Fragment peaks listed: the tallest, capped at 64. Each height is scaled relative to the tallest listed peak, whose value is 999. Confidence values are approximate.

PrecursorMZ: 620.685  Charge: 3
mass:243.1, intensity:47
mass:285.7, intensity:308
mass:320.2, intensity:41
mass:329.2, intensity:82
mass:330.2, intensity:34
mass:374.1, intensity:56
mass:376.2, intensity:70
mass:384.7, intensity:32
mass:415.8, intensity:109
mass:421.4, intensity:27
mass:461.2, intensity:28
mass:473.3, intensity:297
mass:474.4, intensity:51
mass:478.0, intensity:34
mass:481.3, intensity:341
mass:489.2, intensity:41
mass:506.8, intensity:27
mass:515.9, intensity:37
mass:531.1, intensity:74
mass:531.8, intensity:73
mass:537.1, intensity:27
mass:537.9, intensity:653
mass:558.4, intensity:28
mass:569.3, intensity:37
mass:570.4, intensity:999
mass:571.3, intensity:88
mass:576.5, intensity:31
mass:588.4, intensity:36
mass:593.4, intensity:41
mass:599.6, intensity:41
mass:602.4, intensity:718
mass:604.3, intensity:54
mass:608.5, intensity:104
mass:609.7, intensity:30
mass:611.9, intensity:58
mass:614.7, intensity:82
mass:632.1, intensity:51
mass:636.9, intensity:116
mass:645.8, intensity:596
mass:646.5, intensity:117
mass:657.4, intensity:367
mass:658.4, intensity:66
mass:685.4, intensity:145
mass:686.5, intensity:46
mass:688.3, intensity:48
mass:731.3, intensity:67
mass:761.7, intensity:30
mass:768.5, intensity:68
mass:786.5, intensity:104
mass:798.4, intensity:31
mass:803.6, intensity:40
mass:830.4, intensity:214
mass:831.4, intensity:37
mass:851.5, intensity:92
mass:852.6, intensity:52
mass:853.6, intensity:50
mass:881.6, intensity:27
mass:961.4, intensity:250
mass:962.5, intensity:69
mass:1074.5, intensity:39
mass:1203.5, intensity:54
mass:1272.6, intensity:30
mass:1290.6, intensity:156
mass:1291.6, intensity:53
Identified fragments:
  285.7 y3^2+
  329.2 y4^2+
  376.2 y1
  415.8 b5^2+
  473.3 y2
  474.4 y2 isotope
  481.3 b6^2+
  506.8 y7-18^2+
  515.9 y7^2+
  537.9 b7^2+
  570.4 y3
  571.3 y3 isotope
  593.4 b8-18^2+
  602.4 b8^2+
  604.3 a3
  636.9 b9-18^2+
  645.8 b9^2+
  657.4 y4
  658.4 y4 isotope
  685.4 b10-18^2+
  731.3 b4
  768.5 y5-18
  786.5 y5
  830.4 b5
  831.4 b5 isotope
  961.4 b6
  962.5 b6 isotope
  1074.5 b7
  1203.5 b8
  1272.6 b9-18
  1290.6 b9
  1291.6 b9 isotope
Suggested sequence: [TMT6plex]-Q[Deamidated]IC[Carbamidomethyl]VVMLESPPK[TMT6plex], probability 0.98
Elemental formula: C77[13C]8H144N16[15N]2O23S2; Calculated mass: 1859.0302 Da; Explained intensity: 80%; Order not fixed by the main ion series: Q1-V4

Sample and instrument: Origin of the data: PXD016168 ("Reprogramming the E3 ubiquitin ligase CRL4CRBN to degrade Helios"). The sample was taken from Homo sapiens. The digesting enzyme was trypsin. Instrument: Orbitrap Fusion Lumos, CID. Fragment m/z values are accurate only to about 0.5.